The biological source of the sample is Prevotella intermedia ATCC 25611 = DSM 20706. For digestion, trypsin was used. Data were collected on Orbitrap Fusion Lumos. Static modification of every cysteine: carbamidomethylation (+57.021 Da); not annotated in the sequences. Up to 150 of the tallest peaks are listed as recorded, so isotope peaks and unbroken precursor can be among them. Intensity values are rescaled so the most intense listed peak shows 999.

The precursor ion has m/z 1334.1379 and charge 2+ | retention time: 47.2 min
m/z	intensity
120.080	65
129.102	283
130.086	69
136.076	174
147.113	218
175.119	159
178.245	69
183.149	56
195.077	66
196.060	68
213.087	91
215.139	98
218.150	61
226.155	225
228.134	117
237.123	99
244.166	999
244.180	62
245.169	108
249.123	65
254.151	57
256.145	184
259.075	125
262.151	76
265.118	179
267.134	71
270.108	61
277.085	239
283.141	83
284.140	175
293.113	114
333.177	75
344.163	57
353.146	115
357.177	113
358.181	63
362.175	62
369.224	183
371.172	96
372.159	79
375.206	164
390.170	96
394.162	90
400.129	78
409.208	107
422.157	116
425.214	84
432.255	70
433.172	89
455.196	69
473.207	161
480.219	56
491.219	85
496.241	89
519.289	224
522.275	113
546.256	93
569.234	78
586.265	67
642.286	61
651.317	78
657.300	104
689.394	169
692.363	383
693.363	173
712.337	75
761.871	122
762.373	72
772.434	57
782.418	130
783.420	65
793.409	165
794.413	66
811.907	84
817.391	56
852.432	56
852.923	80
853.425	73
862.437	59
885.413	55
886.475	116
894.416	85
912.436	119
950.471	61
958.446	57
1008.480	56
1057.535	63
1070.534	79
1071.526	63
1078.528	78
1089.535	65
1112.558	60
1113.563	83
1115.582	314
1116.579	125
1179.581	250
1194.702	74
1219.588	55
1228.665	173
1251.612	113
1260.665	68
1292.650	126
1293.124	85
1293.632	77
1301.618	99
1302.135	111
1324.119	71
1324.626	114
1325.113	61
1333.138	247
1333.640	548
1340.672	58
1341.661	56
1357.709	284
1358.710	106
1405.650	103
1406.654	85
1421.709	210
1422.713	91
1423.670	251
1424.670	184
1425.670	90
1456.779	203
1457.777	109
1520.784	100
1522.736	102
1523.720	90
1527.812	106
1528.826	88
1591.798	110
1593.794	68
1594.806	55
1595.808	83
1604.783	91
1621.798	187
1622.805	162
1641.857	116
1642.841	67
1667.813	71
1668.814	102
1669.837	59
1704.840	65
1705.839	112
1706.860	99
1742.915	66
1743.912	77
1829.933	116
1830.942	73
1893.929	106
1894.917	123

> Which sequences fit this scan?
EM(ox)ITPWSTNAVEITQNM(ox)GISGISR - confident, 99%

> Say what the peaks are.
175.119: y1, 213.087: b2-CH4SO, 259.075: b2-H2O, 262.151: y2, 277.085: b2, 362.175: a3, 372.159: b3-H2O, 390.170: b3, 432.255: y4, 473.207: b4-H2O, 491.219: b4, 519.289: y5, 689.394: y7, 772.434: y8-CH4SO, 886.475: y9-CH4SO, 950.471: y9, 1078.528: y10, 1115.582: y11-CH4SO, 1116.579: y11-CH4SO M+1, 1179.581: y11, 1228.665: y12-CH4SO, 1292.650: y12, 1302.135: precursor-CH4SO²⁺, 1357.709: y13-CH4SO, 1358.710: y13-CH4SO M+1, 1421.709: y13, 1422.713: y13 M+1, 1456.779: y14-CH4SO, 1457.777: y14-CH4SO M+1, 1520.784: y14, 1527.812: y15-CH4SO, 1528.826: y15-CH4SO M+1, 1591.798: y15, 1641.857: y16-CH4SO, 1705.839: y16, 1829.933: y18-CH4SO, 1830.942: y18-CH4SO M+1, 1893.929: y18, 1894.917: y18 M+1
Further peaks fit a co-eluting peptide: EQCGPALRPIEGDVVTYEEFMPK [z=2] - 147.113: y1, 244.166: y2, 375.206: y3, 522.275: y4, 651.317: y5, 912.436: b8, 1251.612: b11, 1423.670: b13, 1522.736: b14, 1621.798: b15